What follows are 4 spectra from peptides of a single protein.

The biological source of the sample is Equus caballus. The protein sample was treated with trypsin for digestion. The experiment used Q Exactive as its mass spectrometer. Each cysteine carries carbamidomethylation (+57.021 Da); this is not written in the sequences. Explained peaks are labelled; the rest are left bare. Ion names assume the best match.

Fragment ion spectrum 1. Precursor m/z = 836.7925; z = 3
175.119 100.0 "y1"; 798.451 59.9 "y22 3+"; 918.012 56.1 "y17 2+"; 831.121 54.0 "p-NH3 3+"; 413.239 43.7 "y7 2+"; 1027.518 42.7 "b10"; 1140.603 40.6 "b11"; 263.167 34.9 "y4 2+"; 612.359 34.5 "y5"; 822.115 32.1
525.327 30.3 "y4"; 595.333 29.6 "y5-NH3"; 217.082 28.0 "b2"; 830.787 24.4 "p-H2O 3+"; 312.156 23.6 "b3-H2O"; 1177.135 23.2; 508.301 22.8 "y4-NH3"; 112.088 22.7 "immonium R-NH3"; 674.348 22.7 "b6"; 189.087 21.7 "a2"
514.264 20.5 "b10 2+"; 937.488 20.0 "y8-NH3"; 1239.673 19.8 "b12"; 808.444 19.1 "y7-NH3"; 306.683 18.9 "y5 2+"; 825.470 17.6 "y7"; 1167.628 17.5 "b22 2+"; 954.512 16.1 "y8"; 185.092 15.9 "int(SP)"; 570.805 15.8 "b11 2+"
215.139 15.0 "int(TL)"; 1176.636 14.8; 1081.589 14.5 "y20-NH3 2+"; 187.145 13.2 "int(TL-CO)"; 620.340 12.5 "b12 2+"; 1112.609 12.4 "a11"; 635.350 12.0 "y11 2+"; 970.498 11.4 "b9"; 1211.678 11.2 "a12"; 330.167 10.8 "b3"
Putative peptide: DTLTSRPAQGIVTTLENVSPPRR
Match probability: 99%

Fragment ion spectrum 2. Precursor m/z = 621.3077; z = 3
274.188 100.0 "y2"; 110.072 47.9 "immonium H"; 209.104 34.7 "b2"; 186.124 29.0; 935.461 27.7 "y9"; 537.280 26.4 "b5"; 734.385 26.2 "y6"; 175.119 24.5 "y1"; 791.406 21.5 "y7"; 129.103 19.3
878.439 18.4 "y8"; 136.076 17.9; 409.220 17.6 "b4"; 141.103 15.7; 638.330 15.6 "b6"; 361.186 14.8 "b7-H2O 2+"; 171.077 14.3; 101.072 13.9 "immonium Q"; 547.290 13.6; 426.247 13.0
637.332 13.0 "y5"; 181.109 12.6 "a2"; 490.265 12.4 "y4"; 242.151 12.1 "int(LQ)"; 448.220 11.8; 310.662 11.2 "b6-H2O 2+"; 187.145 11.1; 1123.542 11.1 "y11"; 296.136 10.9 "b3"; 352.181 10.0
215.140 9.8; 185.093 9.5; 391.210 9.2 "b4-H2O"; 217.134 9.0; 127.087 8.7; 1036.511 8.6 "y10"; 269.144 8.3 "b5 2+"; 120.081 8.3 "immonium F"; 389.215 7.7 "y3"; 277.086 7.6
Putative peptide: HASLQTTSTGSGPFTDVR
Match probability: 99%

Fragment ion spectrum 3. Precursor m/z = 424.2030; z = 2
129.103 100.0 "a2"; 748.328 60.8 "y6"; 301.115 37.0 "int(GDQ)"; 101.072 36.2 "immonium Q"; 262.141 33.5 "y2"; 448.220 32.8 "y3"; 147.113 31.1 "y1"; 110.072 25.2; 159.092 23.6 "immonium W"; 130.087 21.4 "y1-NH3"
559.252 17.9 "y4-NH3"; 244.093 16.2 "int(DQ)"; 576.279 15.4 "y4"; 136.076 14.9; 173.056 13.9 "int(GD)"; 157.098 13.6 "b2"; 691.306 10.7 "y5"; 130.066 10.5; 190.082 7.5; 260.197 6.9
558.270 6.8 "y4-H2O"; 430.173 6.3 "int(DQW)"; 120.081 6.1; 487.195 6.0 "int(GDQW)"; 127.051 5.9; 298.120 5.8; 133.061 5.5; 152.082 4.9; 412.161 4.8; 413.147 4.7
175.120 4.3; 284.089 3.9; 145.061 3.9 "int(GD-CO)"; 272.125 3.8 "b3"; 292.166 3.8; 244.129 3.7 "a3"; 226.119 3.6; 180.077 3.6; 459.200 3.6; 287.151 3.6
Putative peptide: VGDQWDK
Match probability: 99%

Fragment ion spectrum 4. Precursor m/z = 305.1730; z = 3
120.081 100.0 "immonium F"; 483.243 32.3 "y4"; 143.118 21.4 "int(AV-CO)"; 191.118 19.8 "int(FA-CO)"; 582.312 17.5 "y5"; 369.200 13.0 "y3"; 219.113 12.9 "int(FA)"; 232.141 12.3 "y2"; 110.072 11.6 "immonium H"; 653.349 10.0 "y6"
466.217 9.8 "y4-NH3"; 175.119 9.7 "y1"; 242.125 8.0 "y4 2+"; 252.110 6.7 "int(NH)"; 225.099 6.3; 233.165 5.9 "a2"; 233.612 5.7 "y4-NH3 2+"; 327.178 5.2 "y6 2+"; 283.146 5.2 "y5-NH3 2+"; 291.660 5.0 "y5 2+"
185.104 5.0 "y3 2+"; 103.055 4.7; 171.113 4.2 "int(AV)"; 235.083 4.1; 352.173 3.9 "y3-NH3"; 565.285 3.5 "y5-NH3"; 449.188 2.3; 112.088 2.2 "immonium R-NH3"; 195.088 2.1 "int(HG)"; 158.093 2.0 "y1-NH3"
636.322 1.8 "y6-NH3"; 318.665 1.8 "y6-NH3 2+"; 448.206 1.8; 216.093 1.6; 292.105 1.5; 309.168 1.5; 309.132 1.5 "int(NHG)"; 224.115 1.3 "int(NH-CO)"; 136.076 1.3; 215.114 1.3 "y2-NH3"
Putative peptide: IFAVNHGR
Match probability: 99%

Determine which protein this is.
Fibronectin (FN1, Q28377).